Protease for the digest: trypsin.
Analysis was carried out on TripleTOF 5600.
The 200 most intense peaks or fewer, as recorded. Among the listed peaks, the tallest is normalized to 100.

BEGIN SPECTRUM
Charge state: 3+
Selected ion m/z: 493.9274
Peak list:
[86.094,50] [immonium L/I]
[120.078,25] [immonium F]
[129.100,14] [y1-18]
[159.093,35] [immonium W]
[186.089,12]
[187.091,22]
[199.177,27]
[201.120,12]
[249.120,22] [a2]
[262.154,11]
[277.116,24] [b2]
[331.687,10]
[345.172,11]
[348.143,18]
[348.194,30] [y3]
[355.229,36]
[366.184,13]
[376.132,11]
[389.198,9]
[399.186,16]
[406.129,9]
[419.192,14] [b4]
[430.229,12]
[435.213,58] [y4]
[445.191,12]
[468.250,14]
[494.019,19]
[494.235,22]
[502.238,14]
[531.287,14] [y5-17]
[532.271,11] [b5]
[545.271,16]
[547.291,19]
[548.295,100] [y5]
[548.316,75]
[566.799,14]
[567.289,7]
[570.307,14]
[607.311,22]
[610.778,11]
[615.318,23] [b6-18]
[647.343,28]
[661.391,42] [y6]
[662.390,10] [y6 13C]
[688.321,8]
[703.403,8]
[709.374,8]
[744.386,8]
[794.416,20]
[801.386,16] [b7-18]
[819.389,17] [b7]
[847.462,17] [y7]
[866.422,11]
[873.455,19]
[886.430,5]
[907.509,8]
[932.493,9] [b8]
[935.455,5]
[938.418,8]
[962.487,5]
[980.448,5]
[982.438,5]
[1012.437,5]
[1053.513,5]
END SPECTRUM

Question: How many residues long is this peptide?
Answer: 13 residues in total.

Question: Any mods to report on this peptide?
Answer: No, none to report.

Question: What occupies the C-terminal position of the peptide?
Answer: Lysine (K)

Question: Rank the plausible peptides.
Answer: FEAALTWILSSNK
Match confidence: 99%

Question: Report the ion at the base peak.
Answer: m/z 548.295 is labelled y5, which refers to the last 5 residues (LSSNK), charge 1+.

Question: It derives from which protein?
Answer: LEM domain-containing protein 2 (LEMD2, Q8NC56), residues 320 to 332.

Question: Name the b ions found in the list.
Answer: b2, b4, b5, b7 and b8.